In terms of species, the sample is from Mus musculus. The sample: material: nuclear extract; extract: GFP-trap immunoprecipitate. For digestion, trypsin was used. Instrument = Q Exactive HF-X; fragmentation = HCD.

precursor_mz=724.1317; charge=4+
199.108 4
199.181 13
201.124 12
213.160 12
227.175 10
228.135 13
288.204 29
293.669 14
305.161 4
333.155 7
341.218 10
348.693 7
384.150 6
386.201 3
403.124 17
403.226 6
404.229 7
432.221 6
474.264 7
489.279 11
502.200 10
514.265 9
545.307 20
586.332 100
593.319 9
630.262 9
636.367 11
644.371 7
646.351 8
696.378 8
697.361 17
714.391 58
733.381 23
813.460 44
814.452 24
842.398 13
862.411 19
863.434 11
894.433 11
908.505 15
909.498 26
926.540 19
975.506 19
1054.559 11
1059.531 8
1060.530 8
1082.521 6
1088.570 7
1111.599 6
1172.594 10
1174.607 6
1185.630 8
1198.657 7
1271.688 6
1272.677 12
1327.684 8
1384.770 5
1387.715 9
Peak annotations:
mz,ion
288.204,y2 +LR
403.226,y3 +D
474.264,y4 +A
545.307,y5 +A
646.351,y6 +T
733.381,y7 +S
862.411,y8 +E
975.506,y9 +L
1185.630,y11 +PI
593.319,y11++
1272.677,y12 +S
1387.715,y13 +D
227.175,b2 +IL
636.367,b7
386.201,y3-NH3
199.181,a2
Candidates:
- ILSPPAGLLSDEDVVDSPILESTAADLR (probable)
Modified residues: none
Elemental formula: C126H209N31O46
Calculated mass: 2892.4968 Da
Precursor error: +0.3 ppm
Bond coverage: 13 of 27
From protein: Kinesin-like protein KIF20A (Kif20a, P97329)
Residues the ladder does not order: S3-G7, L8-V15, P18-I19, L27-R28